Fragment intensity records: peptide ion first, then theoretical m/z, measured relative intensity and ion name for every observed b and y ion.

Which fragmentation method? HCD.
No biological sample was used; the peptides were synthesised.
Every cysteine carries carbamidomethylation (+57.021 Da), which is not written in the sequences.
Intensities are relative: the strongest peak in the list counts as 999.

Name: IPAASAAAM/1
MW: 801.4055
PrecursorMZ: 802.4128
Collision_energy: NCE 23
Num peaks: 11
211.144 40 b2+
282.181 30 b3+
353.218 150 b4+
440.250 160 b5+
450.202 40 y5+
511.287 380 b6+
521.239 70 y6+
582.325 879 b7+
592.276 20 y7+
653.362 999 b8+
689.329 170 y8+

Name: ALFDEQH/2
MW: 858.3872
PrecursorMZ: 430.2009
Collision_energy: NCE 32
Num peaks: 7
156.077 869 y1+
185.128 320 b2+
284.135 140 y2+
338.140 60 y5++
413.178 200 y3+
528.205 490 y4+
675.273 999 y5+

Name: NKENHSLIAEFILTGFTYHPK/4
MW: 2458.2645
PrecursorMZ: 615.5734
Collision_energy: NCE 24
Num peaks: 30
147.113 78 y1+
244.166 100 y2+
312.148 55 b5++
355.664 78 b6++
396.706 55 y6++
412.206 44 b7++
425.216 78 y7++
468.749 55 b8++
475.740 278 y8++
504.267 89 b9++
532.282 189 y9++
537.623 111 b14+++
544.288 100 y4+
568.788 211 b10++
642.323 999 b11++
645.336 178 y5+
698.865 843 b12++
739.376 67 b19+++
739.716 100 y19+++
755.407 300 b13++
762.398 44 y13++
792.404 244 y6+
818.940 67 y14++
834.441 100 b15++
849.425 466 y7+
875.482 44 y15++
918.998 55 y16++
936.490 155 b8+
950.473 433 y8+
1063.557 78 y9+

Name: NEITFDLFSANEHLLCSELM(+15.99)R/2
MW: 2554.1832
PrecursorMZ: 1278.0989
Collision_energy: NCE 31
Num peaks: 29
175.119 187 y1+
244.093 999 b2+
322.154 62 y2+
357.177 656 b3+
435.238 125 y3+
458.225 343 b4+
564.281 62 y4+
651.313 250 y5+
652.310 62 y10++
720.320 375 b6+
788.366 125 y13++
811.344 437 y6+
816.389 62 b14++
833.404 250 b7+
861.901 62 y14++
918.443 250 y15++
924.428 468 y7+
980.472 125 b8+
1037.512 219 y8+
1049.490 125 y17++
1100.014 156 y18++
1156.556 125 y19++
1174.571 281 y9+
1221.077 62 y20++
1303.613 125 y10+
1417.656 187 y11+
1488.693 62 y12+
1518.686 62 b13+
1575.725 187 y13+

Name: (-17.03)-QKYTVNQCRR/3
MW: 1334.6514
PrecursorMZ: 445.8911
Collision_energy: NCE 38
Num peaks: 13
175.119 300 y1+
240.134 420 b2+
246.129 20 y3++
310.158 50 y4++
331.220 20 y2+
367.180 220 y5++
403.198 110 b3+
416.714 330 y6++
467.238 879 y7++
504.245 30 b4+
548.769 999 y8++
619.309 20 y4+
733.352 50 y5+

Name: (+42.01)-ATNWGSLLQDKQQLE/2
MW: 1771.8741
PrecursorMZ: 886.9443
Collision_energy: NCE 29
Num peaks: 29
148.060 270 y1+
215.103 160 b2+
261.145 819 y2+
329.146 999 b3+
389.203 180 y3+
515.225 969 b4+
517.262 100 y4+
572.246 490 b5+
628.817 90 b11++
645.357 280 y5+
659.278 240 b6+
692.846 120 b12++
722.875 100 y12++
756.876 589 b13++
760.384 420 y6+
772.362 170 b7+
813.418 330 b14++
830.420 30 y14++
885.446 220 b8+
888.442 430 y7+
1001.526 559 y8+
1114.610 170 y9+
1128.532 30 b10+
1201.642 140 y10+
1256.627 30 b11+
1258.664 599 y11+
1384.686 250 b12+
1444.743 70 y12+
1512.744 300 b13+

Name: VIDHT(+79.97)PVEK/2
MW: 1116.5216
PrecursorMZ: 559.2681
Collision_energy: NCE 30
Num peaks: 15
147.113 509 y1+
213.160 370 b2+
276.155 430 y2+
328.187 70 b3+
395.678 330 y6++
453.192 999 y7++
465.246 100 b4+
472.277 949 y4+
509.734 799 y8++
646.260 250 b5+
653.291 110 y5+
790.349 270 y6+
842.381 210 b7+
905.376 949 y7+
971.423 200 b8+